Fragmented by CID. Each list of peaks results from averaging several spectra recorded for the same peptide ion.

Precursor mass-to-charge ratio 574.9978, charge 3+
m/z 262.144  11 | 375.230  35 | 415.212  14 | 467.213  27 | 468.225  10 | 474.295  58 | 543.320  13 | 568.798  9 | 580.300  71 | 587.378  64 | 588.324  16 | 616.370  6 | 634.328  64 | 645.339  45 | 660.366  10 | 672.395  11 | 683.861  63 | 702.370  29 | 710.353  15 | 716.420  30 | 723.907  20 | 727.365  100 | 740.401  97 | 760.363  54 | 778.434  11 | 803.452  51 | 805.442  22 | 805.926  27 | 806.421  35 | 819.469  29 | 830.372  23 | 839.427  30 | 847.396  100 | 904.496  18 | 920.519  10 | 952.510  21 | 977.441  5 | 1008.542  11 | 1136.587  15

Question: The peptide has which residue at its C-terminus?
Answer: That is arginine (R).

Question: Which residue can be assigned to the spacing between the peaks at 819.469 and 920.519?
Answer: Measured gap 101.050 versus residue mass 101.048: a match to threonine (T).

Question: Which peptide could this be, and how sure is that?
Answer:
* IYKPLGFTSELVLSR 0.99

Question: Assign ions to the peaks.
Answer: y2 262.14, y3 375.23, y4 474.30, b10++ 568.80, y5 587.38, b6 672.40, y6 716.42, y13++ 723.91, y7 803.45, y14++ 805.44, b7 819.47, y8 904.50, b8 920.52, b10 1136.59

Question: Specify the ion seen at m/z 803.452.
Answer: The peak at m/z 803.452 is y7: the last 7 residues (SELVLSR), charge 1+.

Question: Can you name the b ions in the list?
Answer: b6, b7, b8 and b10.

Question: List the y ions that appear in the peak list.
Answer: y2, y3, y4, y5, y6, y7, y8, y13 and y14.